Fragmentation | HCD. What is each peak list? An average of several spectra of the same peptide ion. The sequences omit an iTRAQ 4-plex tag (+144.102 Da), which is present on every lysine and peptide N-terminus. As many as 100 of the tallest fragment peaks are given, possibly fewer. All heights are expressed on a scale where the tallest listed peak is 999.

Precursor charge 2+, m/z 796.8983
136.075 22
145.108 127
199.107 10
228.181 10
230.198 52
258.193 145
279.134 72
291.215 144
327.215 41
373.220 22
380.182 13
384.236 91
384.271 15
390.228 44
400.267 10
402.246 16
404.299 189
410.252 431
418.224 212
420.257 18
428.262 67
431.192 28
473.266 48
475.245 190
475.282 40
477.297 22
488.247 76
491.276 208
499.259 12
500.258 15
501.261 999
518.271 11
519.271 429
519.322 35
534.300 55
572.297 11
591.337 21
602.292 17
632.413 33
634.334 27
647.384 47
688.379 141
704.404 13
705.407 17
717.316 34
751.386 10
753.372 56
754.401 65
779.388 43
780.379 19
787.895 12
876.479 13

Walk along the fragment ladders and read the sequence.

Precursor record: m/z 796.8983 | charge 2+ | neutral mass 1591.782 Da.

We read the y series from the C-terminus, starting from water plus a proton (19.018):
y1 291.215: +272.197 = K(+144.10)
y2 404.299: +113.084 = L/I
y3 519.322: +115.023 = D
y4 632.413: +113.091 = L/I
y6 876.479: +244.066 = maybe D + E; order not shown
The whole peptide (MH+) lies 716.31 above the last y ion, matching a stretch that the mass alone does not identify

The b series goes from the N-terminus, and its starting value is a proton (1.007):
b1 258.193: +257.186 = L/I with the terminal +144.10
b2 373.220: +115.027 = D
b3 488.247: +115.027 = D
b4 602.292: +114.045 = N
b5 717.316: +115.024 = D

Reading, N- to C-terminus: LDDND<244.066>LDLK (unresolved stretches are given as masses). Mass does not tell L from I, so L stands for either.

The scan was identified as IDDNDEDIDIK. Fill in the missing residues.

244.066 = ED (calculated 244.070)
Peptide mass: 1591.782 Da (calculated).

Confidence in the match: confident
Fragment assignments:
y2	404.299
b1	258.193
y1	291.215
whole tag	145.108
b3	488.247
a1	230.198
y3	519.322
b5	717.316
y4	632.413
b2	373.220
b4	602.292
y6	876.479
parent-H2O++	787.895